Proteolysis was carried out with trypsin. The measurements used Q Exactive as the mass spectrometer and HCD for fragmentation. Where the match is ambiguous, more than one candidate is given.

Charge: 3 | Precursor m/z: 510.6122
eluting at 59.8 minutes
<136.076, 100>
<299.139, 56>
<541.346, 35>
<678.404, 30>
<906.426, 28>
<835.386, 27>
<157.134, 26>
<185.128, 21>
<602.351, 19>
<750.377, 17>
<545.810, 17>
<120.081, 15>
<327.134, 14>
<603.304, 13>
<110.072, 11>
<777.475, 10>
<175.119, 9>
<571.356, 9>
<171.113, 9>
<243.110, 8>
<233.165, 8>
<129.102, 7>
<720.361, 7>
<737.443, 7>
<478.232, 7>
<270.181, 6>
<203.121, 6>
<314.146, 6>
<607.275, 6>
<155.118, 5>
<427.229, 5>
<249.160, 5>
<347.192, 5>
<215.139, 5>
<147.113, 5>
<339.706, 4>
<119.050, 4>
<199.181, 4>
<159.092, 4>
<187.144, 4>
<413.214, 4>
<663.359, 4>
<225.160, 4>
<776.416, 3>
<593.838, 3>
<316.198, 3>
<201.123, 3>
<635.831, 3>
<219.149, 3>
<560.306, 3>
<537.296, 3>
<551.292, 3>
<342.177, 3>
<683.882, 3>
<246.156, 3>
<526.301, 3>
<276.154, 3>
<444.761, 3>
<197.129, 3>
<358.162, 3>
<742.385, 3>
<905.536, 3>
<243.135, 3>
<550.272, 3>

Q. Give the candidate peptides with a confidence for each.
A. YYLANQVHPVVAR
Match probability: 0.99
Lower-ranked matches: none found

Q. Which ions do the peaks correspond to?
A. {"y1": 175.119, "y2": 246.156, "y5": 541.346, "y6": 678.404, "y6(2+)": 339.706, "y7": 777.475, "y8": 905.536, "y10(2+)": 545.810, "y11(2+)": 602.351, "y12(2+)": 683.882, "b2": 327.134, "y8-NH3(2+)": 444.761, "y10-NH3(2+)": 537.296, "y11-NH3(2+)": 593.838, "a2": 299.139, "internal VA": 171.113, "internal PV": 197.129, "internal NQ": 243.110, "internal VVA": 270.181, "internal ANQ": 314.146, "internal NQV": 342.177, "internal ANQV": 413.214, "internal LANQ": 427.229, "immonium H": 110.072, "immonium Y": 136.076}
Another precursor seems to contribute: IADLEMAEK, charge 2, m/z 510.26; its peaks: y1 147.113, b2 185.128, y2 276.154, y3 347.192, y4 478.232, y5 607.275, y6 720.361, y7 835.386, y8 906.426